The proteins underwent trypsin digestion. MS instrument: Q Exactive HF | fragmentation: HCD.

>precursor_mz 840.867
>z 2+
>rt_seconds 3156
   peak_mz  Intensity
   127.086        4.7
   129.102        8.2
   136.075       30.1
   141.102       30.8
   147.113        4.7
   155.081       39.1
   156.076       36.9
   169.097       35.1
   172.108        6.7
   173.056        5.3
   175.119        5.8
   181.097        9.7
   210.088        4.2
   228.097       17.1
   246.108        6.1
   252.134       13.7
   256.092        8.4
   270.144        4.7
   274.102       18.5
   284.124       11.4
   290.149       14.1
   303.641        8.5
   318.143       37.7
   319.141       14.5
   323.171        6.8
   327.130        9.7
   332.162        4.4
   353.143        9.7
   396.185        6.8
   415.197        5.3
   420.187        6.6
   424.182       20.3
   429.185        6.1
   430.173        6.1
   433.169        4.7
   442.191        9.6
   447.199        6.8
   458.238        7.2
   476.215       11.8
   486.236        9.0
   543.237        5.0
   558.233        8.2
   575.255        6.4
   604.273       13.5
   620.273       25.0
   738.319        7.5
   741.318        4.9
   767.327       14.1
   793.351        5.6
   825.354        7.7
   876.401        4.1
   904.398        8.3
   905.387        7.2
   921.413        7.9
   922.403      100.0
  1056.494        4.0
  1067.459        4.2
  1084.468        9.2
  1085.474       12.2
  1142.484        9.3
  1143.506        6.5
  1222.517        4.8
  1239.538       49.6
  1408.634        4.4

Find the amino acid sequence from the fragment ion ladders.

Precursor record: m/z 840.867 | charge 2+ | neutral mass 1679.719 Da.

y series, C-terminal end first, starting from the mass of water plus a proton (19.018):
y1 156.076: +137.058 = H
y2 319.141: +163.065 = Y
y3 447.199: +128.058 = Q
y4 575.255: +128.056 = Q
y5 738.319: +163.064 = Y
y6 825.354: +87.035 = S
y7 922.403: +97.049 = P
y8 1085.474: +163.071 = Y
y9 1142.484: +57.010 = G
y10 1239.538: +97.054 = P
Delta (MH+ - last y): 441.19 = a stretch of undetermined residues

From the N-terminus, the b series, with one proton (1.007) as its origin:
b2 173.056: +172.049 = possibly D + G (order not shown)
b3 274.102: +101.046 = T
b5 442.191: +168.089 = possibly A + P (order not shown)

These steps get as far as [172.049 Da]T[168.089 Da]PGYPSYQQYH, leaving the gaps open.

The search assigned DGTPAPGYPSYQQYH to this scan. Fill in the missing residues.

DG weighs 172.048, for the gap of 172.049.
PA weighs 168.090, for the gap of 168.089.
Peptide mass: 1679.722 Da (calculated).

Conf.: 99%
Fragment assignments: y1 at 156.076; y2 at 319.141; y3 at 447.199; y4 at 575.255; y5 at 738.319; y6 at 825.354; y7 at 922.403; y8 at 1085.474; y8++ at 543.237; y9 at 1142.484; y10 at 1239.538; y10++ at 620.273; b2 at 173.056; b3 at 274.102; b5 at 442.191; y3-H2O at 429.185; y3-NH3 at 430.173; y4-NH3 at 558.233; y7-H2O at 904.398; y7-NH3 at 905.387; y8-H2O at 1067.459; y10-NH3 at 1222.517; b3-H2O at 256.092; b4-H2O at 353.143; b5-H2O at 424.182; b8-H2O at 741.318; a3 at 246.108; internal PG-CO at 127.086; internal PA-CO at 141.102; internal PG at 155.081; internal PA at 169.097; internal TPA-H2O at 252.134; internal TPA at 270.144; internal PGY at 318.143; internal PAPG at 323.171; internal PGYP at 415.197; internal YQQ at 420.187; internal PSYQ at 476.215; internal PAPGY at 486.236; internal PSYQQ at 604.273; imm(Y) at 136.075